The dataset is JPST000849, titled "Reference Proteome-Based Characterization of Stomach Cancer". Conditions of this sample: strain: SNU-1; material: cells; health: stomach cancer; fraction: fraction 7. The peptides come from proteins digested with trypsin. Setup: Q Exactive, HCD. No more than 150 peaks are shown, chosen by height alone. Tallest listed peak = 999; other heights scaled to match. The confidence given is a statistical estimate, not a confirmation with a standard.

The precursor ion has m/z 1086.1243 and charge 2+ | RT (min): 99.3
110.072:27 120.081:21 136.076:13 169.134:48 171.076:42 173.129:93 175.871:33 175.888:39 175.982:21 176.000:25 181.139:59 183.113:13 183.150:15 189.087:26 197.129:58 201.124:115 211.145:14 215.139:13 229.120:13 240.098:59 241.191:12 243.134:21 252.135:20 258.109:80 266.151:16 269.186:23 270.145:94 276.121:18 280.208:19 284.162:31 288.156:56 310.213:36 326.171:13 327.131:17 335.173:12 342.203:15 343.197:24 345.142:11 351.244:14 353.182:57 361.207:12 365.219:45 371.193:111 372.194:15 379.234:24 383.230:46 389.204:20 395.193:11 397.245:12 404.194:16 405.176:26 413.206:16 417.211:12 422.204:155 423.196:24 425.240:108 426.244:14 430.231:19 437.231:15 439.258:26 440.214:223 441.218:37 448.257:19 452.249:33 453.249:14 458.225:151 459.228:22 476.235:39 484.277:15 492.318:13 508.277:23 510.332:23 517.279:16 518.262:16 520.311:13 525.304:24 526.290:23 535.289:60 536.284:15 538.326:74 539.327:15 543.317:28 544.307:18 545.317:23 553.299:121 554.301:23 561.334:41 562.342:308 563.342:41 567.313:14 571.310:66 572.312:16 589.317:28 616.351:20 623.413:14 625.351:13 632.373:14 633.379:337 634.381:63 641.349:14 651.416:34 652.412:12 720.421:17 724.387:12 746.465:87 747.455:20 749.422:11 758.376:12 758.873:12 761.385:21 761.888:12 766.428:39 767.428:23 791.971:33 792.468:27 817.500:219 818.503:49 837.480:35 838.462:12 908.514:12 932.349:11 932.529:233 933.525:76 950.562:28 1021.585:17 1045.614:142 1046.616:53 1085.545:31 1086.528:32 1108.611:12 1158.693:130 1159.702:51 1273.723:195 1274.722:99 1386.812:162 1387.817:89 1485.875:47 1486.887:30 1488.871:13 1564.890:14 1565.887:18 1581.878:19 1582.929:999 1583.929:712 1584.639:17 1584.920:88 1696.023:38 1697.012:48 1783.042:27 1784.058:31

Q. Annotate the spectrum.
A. 169.134 (PV-CO internal), 171.076 (ST-H2O internal), 173.129 (a2), 181.139 (y1), 183.113 (b2-H2O), 183.150 (LP-CO internal), 189.087 (ST internal), 197.129 (PV internal), 201.124 (b2), 211.145 (LP internal), 229.120 (LD internal), 258.109 (STS-H2O internal), 270.145 (b3-H2O), 276.121 (STS internal), 280.208 (y2), 288.156 (b3), 310.213 (LPV internal), 342.203 (LDL internal), 351.244 (y3), 361.207 (a4), 371.193 (b4-H2O), 372.194 (b4-H2O iso1), 389.204 (b4), 397.245 (SLPV internal), 425.240 (PVLD internal), 426.244 (PVLD internal iso1), 448.257 (y4-NH3), 458.225 (b5-H2O), 459.228 (b5-H2O iso1), 476.235 (b5), 538.326 (PVLDL internal), 539.327 (PVLDL internal iso1), 545.317 (y5-NH3), 562.342 (y5), 563.342 (y5 iso1), 571.310 (b6-H2O), 572.312 (b6-H2O iso1), 589.317 (b6), 616.351 (y6-NH3), 633.379 (y6), 634.381 (y6 iso1), 746.465 (y7), 791.971 (y15(2+)), 792.468 (y15(2+) iso1), 817.500 (y8), 818.503 (y8 iso1), 932.529 (y9), 933.525 (y9 iso1), 1045.614 (y10), 1046.616 (y10 iso1), 1158.693 (y11), 1159.702 (y11 iso1), 1273.723 (y12), 1274.722 (y12 iso1), 1386.812 (y13), 1387.817 (y13 iso1), 1485.875 (y14), 1486.887 (y14 iso1), 1565.887 (y15-NH3), 1582.929 (y15), 1583.929 (y15 iso1), 1584.920 (y15 iso2), 1696.023 (y16), 1783.042 (y17), 1784.058 (y17 iso1)

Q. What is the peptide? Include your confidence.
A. SISTSLPVLDLIDAIAPNAVR[Label:13C(6)]
Estimated confidence: 99%

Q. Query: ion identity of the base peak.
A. m/z 1582.929 is assigned as y15, that is, the last 15 residues (PVLDLIDAIAPNAVR), charge 1+.

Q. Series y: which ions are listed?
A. y1, y2, y3, y5, y6, y7, y8, y9, y10, y11, y12, y13, y14, y15, y16 and y17.

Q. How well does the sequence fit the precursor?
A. We calculate m/z 1086.1225, so the error is +1.7 ppm.